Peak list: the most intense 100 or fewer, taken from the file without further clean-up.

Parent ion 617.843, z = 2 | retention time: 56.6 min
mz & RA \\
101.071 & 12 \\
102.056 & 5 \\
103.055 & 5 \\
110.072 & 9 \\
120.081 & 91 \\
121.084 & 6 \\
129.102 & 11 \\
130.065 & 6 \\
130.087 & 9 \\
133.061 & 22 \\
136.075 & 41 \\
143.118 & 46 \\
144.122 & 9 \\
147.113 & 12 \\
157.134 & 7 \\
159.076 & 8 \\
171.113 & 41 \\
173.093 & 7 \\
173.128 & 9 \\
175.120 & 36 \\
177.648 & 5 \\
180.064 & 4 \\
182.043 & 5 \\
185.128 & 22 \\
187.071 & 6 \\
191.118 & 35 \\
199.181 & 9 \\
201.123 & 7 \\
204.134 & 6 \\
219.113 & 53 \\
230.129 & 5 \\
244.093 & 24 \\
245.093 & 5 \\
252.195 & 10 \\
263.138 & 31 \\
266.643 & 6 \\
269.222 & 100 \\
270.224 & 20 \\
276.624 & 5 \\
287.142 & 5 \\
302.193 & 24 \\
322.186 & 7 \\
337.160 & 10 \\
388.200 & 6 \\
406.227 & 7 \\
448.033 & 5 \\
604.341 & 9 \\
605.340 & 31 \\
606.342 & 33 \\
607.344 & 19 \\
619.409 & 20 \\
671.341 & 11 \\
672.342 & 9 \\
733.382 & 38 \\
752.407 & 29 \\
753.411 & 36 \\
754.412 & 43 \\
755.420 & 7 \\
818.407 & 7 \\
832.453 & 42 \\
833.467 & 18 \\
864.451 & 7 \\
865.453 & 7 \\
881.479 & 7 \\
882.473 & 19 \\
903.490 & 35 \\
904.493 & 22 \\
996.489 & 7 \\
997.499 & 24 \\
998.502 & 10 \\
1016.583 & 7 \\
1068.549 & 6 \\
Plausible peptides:
1. FALAVEQVTTR: 0.99
Modifications: none | Calculated monoisotopic mass: 1233.6717 Da | Bond coverage: 6 of 10 | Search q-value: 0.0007 | Protein: ATP-citrate synthase (PTTT1_LOCUS11645, A0A8J9S2J9) | Protein positions: 992-1002 | Precursor neutral mass: 1233.671 Da | Residues whose order the peaks leave open: F1-A2, Q7-T10
Marked peaks: 101.071 immonium Q; 102.056 immonium E; 120.081 immonium F; 121.084 immonium F M+1; 175.120 y1; 191.118 a2; 219.113 b2; 604.341 y5; 733.382 y6; 832.453 y7; 903.490 y8; 904.493 y8 M+1; 1016.583 y9

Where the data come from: Biological source: Phaeodactylum tricornutum. Sample conditions: strain: Pt1 CCMP2561; material: cells; time: 7 days. The protein sample was treated with trypsin for digestion. Fragment spectra were generated by HCD and measured on Q Exactive HF.